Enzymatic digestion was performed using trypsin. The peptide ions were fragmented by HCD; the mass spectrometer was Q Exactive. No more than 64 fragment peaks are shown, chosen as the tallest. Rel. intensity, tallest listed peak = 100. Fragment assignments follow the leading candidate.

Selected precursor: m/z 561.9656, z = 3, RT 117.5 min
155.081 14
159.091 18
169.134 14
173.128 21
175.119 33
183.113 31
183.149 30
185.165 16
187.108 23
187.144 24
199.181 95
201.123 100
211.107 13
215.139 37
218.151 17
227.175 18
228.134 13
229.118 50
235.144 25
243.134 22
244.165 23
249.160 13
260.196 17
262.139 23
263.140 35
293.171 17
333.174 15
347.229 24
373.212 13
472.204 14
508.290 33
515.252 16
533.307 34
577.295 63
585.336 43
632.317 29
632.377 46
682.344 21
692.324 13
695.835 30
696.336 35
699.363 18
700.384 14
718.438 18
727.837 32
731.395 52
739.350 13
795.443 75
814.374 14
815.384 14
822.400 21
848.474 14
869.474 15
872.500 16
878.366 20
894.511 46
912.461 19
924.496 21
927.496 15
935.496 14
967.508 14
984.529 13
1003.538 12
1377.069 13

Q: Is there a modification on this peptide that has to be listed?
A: No modification to report.

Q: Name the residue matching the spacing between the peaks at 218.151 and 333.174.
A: Gap 115.023: aspartate (D), residue mass 115.027.

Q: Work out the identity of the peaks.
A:
218.151 y2 +AK
333.174 y3 +D
632.317 y6 +VEA
731.395 y7 +V
243.134 b2 +IE
472.204 b5 +GDG
682.344 b7 +PI
739.350 b8 +G
201.123 y2-NH3
515.252 y5-H2O
984.529 y10-H2O
822.400 b9-H2O
935.496 b10-H2O
215.139 a2

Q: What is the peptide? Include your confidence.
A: IEGDGPIGTIVVEADAK
Estimated confidence: 99%
Probable second peptide in the scan: EVVYVWSLK (2+, m/z 561.81): b2 229.118, y2 260.196, y3 347.229, y4 533.307, y5 632.377, y6 795.443, y7 894.511